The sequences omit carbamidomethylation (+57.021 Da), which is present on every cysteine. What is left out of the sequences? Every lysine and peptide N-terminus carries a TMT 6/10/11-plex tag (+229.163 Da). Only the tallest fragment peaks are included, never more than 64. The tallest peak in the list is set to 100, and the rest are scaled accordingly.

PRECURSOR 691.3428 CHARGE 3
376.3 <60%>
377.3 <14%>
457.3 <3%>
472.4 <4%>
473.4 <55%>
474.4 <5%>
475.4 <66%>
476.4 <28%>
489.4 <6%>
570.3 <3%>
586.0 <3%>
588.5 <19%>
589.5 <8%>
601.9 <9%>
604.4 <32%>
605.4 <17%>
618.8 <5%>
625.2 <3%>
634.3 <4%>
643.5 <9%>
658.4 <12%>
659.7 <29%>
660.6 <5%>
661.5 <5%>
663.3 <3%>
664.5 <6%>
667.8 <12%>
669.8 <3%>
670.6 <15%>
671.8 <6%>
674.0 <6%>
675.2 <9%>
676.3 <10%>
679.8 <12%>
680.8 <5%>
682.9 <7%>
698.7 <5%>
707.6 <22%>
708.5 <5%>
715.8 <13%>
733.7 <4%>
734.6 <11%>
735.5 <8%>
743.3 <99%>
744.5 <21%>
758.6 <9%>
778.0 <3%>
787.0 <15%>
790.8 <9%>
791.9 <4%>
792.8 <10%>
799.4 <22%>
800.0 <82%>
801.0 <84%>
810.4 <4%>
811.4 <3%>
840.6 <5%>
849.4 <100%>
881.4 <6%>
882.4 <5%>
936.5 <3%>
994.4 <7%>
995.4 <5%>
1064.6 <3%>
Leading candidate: DMQPSM[Oxidation]ESDM[Oxidation]ALVK [favoured] / DM[Oxidation]QPSM[Oxidation]ESDMALVK [outside chance] / DM[Oxidation]QPSMESDM[Oxidation]ALVK [outside chance]
From protein: Microtubule-associated protein 4 (MAP4, P27816)
Residues: 291-304
Neutral mass: 2071.007 Da
What each peak is, assuming the first:
y1	376.3
y2	475.4
y3	588.5
y4	659.7
b3	604.4
b7	1064.6
b10++	707.6
b12++ or y12++	799.4
y1 M+1	377.3
y3 M+1	589.5
b3 M+1	605.4
y4 M+1	660.6

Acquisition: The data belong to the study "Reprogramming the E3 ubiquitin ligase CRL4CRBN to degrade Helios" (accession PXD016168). organism=Homo sapiens. Experimental condition: run type: fraction series; strain: Jurkat; material: cells; health: T-cell acute lymphoblastic leukemia cell line; time: 4 hours; tmt channels: vehicle (DMSO) x3, ALV1 1 µM, ALV2 1 µM; fraction: 19. Enzyme used for proteolysis: trypsin. The instrument was Orbitrap Fusion Lumos, and the fragmentation method was CID. Expect fragment mass errors of up to 0.5 m/z.